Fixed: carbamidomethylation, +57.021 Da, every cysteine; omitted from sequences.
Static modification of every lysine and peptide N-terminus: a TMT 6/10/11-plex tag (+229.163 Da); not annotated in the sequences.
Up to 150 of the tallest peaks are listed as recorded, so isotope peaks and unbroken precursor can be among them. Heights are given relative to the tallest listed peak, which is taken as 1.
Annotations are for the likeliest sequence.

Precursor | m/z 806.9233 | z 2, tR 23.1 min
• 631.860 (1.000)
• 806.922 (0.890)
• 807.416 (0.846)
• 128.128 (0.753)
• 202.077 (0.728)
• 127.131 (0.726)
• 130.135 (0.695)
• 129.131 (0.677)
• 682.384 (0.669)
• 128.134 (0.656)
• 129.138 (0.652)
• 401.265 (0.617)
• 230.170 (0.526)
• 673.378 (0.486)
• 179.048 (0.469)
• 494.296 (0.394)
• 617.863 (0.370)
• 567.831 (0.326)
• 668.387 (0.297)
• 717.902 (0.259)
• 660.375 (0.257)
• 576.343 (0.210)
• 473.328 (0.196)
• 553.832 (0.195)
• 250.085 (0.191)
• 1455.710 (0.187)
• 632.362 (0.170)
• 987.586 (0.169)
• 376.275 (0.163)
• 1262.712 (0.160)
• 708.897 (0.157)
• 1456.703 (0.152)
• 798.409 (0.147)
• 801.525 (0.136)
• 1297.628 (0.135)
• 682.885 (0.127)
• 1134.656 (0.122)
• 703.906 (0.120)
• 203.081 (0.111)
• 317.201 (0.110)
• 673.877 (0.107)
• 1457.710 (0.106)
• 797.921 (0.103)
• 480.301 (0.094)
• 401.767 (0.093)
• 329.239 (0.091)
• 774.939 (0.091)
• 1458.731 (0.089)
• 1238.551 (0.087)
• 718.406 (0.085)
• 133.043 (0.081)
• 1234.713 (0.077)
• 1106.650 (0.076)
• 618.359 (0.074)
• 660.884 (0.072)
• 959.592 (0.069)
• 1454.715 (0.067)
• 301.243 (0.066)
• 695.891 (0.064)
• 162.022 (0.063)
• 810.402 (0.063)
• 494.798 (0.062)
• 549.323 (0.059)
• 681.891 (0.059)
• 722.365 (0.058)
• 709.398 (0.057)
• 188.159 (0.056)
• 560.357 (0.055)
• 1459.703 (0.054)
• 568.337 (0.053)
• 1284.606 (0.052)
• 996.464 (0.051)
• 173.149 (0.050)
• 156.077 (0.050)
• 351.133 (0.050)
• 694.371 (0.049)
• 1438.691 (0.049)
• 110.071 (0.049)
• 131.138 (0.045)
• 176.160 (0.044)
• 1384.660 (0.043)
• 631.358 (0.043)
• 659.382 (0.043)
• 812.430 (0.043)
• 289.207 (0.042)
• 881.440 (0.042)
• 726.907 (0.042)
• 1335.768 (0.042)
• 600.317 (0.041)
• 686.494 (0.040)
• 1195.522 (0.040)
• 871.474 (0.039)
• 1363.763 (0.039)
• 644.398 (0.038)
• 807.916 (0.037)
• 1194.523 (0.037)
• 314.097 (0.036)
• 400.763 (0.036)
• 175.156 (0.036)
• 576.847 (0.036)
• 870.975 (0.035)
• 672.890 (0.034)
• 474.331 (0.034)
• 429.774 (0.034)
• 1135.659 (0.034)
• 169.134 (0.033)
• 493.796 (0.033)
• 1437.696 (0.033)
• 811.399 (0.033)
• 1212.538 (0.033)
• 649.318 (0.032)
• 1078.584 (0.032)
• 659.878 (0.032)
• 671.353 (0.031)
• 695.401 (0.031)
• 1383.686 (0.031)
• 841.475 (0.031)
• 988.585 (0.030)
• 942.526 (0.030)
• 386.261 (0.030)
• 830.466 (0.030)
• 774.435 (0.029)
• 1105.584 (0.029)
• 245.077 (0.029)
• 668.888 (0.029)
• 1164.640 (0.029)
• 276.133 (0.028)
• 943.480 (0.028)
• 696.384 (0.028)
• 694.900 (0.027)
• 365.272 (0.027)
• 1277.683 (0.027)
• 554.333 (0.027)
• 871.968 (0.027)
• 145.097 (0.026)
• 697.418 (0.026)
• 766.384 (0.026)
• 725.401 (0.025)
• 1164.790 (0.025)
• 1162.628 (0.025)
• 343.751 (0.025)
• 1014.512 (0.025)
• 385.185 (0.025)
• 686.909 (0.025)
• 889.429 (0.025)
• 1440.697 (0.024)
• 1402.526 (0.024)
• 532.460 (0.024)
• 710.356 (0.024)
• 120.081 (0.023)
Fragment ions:
- 179.048: y(1) +C
- 250.085: y(2) +A
- 351.133: y(3) +T
- 1284.606: y(9)
- 329.239: b(1) +V
- 686.494: b(2) +K
- 801.525: b(3) +D
- 987.586: b(5) +GE
- 494.296: b(5)++
- 1134.656: b(6) +F
- 567.831: b(6)++
- 1262.712: b(7) +Q
- 631.860: b(7)++
- 1363.763: b(8) +T
- 682.384: b(8)++
- 717.902: b(9)++ +A
- 673.378: b(8)-H2O++
- 708.897: b(9)-H2O++
- 301.243: a(1)
- 959.592: a(5)
- 1234.713: a(7)
- 1335.768: a(8)
- 797.921: p-H2O++
- 798.409: p-NH3++
- 806.922: p++
- 276.133: FQ internal
- 120.081: Imm-F
- 133.043: Imm-C(cam)
- 230.170: whole tag
- 127.131: reporter
- 128.128: reporter
- 128.134: reporter
- 129.131: reporter
- 129.138: reporter
- 130.135: reporter
- 131.138: reporter
- 494.798: b(5)++ iso1
- 568.337: b(6)++ iso1
- 632.362: b(7)++ iso1
- 673.877: b(8)-H2O++ iso1
- 682.885: b(8)++ iso1
- 709.398: b(9)-H2O++ iso1
- 718.406: b(9)++ iso1
- 988.585: b(5) iso1
- 1135.659: b(6) iso1
Ranked matches:
* VKDGEFQTAC | 99%
Molecular formula: C64[13C]8H115N15[15N]2O22S; Calculated mass: 1611.8332 Da; Bond coverage: 8 of 9; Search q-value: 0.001; Observed mass: 1611.832 Da; Cleavage: one end was not made by the enzyme

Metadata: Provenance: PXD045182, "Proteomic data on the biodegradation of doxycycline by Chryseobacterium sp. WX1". organism=Chryseobacterium sp. P567. Recorded for this sample: strain: WX1; material: cells; time: 24 h; medium: doxycycline degradation medium. Protease used: trypsin. The peptide ions were fragmented by HCD; the mass spectrometer was Orbitrap Exploris 480.